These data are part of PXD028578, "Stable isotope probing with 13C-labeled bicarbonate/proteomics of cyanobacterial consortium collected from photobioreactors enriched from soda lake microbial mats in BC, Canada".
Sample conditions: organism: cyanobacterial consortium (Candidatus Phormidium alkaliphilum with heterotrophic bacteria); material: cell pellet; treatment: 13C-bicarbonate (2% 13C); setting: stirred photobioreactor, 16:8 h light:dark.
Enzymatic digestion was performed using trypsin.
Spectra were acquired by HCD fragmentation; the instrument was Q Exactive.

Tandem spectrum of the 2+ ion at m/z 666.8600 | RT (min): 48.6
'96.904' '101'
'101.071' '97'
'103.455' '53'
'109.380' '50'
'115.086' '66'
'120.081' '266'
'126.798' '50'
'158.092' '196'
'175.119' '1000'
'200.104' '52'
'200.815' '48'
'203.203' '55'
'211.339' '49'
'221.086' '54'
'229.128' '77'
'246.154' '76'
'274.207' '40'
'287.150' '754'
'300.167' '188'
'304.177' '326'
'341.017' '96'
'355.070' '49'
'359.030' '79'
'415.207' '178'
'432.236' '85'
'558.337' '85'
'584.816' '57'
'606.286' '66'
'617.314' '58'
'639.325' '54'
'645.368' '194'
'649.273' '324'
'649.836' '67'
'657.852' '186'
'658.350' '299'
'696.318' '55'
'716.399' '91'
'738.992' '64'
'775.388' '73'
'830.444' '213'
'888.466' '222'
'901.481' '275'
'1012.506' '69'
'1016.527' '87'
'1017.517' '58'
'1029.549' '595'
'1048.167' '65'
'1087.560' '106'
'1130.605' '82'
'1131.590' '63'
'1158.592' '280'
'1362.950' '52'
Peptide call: FRQANASLQAAR
Est. probability: 0.99
Modified residues: none
Chemical formula: C56H93N21O17
Calculated monoisotopic mass: 1331.7058 Da
Mass error: -0.3 ppm
Bond coverage: 10 of 11
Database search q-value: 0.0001
Peaks accounted for: 101.071 -> imm. Q; 120.081 -> imm. F; 158.092 -> y1-NH3; 175.119 -> y1; 200.104 -> internal QA; 229.128 -> y2-NH3; 246.154 -> y2; 287.150 -> b2-NH3; 300.167 -> y3-NH3; 304.177 -> b2; 415.207 -> b3-NH3; 432.236 -> b3; 558.337 -> y5; 584.816 -> y11-NH3^2+; 617.314 -> b5; 645.368 -> y6; 657.852 -> p-H2O^2+; 658.350 -> p-NH3^2+; 716.399 -> y7; 775.388 -> b7; 830.444 -> y8; 888.466 -> b8; 901.481 -> y9; 1012.506 -> y10-NH3; 1016.527 -> b9; 1029.549 -> y10; 1087.560 -> b10; 1130.605 -> a11; 1158.592 -> b11